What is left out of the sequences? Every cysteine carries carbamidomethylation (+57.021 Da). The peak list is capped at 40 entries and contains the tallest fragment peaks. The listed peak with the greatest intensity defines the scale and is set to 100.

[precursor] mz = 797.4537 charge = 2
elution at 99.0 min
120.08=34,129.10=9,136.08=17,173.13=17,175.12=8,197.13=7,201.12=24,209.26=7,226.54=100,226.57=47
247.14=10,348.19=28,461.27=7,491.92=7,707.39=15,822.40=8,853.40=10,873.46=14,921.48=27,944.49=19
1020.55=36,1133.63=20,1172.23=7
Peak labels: immonium F (120.08); a2 (173.13); y1 (175.12); b2 (201.12); VF internal (247.14); b3 (348.19); b4 (461.27); y8 (822.40); y9 (921.48); y10 (1020.55); y11 (1133.63)
Top candidate: TVFLIVVDFGVGTAR
Assignment confidence: 0.99
Mods: none; Error: +0.1 ppm; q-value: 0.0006; Precursor neutral mass: 1592.893 Da; Order not shown by the fragments: T1-V2, D8-A14

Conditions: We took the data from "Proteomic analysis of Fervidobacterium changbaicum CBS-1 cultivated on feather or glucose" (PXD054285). The material is from Fervidobacterium changbaicum. Sample conditions: strain: CBS-1; genome: CP026721. Digestion protease: trypsin. Measured on Orbitrap Exploris 480.